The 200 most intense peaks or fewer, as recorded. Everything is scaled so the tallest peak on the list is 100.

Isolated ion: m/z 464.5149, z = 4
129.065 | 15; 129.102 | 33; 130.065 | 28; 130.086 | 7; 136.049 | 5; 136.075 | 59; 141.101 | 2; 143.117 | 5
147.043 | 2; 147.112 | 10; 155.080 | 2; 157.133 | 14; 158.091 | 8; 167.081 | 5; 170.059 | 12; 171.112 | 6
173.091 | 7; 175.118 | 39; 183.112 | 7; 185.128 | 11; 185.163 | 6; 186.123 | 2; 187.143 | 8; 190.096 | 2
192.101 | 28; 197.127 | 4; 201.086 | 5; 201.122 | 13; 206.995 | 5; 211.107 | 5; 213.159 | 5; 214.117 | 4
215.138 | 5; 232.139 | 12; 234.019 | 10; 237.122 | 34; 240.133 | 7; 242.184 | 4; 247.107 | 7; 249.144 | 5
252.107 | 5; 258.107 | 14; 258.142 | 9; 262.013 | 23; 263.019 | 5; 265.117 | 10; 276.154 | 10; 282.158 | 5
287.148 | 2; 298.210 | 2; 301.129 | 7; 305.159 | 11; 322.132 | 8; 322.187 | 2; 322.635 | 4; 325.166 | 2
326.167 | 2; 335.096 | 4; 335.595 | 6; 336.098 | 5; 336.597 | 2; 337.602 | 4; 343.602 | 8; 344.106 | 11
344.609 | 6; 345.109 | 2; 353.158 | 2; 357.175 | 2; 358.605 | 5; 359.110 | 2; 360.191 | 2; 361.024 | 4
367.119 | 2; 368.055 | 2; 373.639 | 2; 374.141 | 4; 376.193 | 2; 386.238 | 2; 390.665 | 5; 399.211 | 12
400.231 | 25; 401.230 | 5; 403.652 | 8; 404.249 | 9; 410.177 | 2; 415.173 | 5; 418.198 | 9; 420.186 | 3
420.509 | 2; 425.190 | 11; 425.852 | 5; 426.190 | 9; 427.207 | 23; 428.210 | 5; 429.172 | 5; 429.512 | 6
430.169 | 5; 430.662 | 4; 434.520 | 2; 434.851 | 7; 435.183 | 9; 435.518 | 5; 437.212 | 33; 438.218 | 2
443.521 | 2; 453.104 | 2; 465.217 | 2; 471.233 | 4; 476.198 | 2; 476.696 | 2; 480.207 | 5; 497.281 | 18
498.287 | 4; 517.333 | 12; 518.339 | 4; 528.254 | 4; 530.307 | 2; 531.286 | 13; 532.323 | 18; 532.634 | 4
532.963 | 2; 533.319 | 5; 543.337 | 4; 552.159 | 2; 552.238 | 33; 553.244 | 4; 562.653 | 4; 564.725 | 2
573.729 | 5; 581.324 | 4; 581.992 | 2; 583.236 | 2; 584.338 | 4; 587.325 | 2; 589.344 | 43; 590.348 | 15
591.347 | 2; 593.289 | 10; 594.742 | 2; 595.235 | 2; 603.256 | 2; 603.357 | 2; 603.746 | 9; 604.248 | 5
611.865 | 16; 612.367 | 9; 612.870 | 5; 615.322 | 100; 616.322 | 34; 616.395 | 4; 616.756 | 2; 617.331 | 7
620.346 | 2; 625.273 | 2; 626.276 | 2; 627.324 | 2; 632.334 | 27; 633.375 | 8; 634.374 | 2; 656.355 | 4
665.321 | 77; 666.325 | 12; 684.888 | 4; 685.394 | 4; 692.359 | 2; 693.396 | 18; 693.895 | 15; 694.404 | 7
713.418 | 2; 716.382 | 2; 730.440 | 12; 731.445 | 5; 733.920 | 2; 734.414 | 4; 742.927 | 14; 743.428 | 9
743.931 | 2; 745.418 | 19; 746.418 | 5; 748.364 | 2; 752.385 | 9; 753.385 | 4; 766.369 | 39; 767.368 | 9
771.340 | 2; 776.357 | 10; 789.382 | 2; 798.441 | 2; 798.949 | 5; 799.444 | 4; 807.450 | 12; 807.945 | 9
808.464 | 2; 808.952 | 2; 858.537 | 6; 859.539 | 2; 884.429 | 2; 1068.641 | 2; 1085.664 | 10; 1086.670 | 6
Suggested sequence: IGAEVYHNLKNVIKEK [very high, 99%]
Precursor error: -3.1 ppm
Cleavages seen: 15 of 15
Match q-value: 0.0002
Protein match: Alpha-enolase (ENO1, P06733)
Residues whose order the peaks leave open: none
Peak assignments: 129.102 [y1-H2O+], 130.086 [y1-NH3+], 136.075 [immonium Y], 143.117 [a2+], 147.112 [y1+], 171.112 [b2+], 258.107 [internal GAE], 258.142 [y2-H2O+], 276.154 [y2+], 357.175 [internal GAEV], 386.238 [y3-H2O+], 404.249 [y3+], 415.173 [internal YHN], 517.333 [y4+], 518.339 [y4+ M+1], 528.254 [internal YHNL], 543.337 [y9++], 581.324 [y15+++], 603.357 [y10-NH3++], 611.865 [y10++], 612.367 [y10++ M+1], 612.870 [y10++ M+2], 616.395 [y5+], 684.888 [y11-NH3++], 685.394 [y11-NH3++ M+1], 693.396 [y11++], 693.895 [y11++ M+1], 713.418 [y6-NH3+], 730.440 [y6+], 731.445 [y6+ M+1], 733.920 [y12-H2O++], 734.414 [y12-NH3++], 742.927 [y12++], 743.428 [y12++ M+1], 743.931 [y12++ M+2], 798.441 [y13-H2O++], 807.450 [y13++], 807.945 [y13++ M+1], 858.537 [y7+], 859.539 [y7+ M+1], 884.429 [b8+], 1068.641 [y9-NH3+], 1085.664 [y9+], 1086.670 [y9+ M+1]
Another precursor seems to contribute: YTLDFDR (2+, m/z 465.22): 175.118 [y1+], 265.117 [b2+], 437.212 [y3+], 552.238 [y4+], 665.321 [y5+], 766.369 [y6+]

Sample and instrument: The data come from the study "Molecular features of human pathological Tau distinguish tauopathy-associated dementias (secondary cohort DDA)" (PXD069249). Taxon: Homo sapiens. Protease used: trypsin. MS instrument: Q Exactive HF | fragmentation: HCD.